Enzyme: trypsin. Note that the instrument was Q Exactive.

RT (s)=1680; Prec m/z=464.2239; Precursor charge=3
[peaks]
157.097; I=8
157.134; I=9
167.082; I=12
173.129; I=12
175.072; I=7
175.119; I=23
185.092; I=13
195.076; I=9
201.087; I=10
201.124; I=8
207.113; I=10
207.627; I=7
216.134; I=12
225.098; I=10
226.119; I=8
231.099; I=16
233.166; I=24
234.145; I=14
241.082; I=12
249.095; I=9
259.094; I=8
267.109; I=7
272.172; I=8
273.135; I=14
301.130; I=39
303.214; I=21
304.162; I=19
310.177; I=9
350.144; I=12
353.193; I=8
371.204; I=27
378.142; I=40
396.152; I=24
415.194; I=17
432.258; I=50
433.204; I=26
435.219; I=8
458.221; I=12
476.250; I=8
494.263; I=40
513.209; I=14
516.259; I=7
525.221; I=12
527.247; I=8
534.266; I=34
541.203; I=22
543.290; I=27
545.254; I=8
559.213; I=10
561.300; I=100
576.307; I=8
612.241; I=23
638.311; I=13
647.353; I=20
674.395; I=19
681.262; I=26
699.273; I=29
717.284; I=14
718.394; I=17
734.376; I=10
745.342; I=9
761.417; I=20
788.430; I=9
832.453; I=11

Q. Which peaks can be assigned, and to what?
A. 173.129 is internal SL-28, 201.124 is internal SL, 207.627 is y3-18^2, 231.099 is a2, 241.082 is b2-18, 259.094 is b2, 267.109 is internal EH, 273.135 is internal HY-28, 301.130 is internal HY, 303.214 is y2, 350.144 is b6-18^2, 378.142 is b3-18, 396.152 is b3, 415.194 is internal EER, 432.258 is y3, 458.221 is parent-18^3, 541.203 is b4-18, 543.290 is y4-18, 559.213 is b4, 561.300 is y4, 612.241 is b5-18, 699.273 is b6-18, 717.284 is b6, 761.417 is y6, 832.453 is y7

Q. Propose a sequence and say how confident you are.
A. EEHYASLEERK
ID confidence: 0.90
Competing matches: none in contention

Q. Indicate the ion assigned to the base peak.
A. m/z 561.300, ion y4, the last 4 residues (EERK), charge 1+.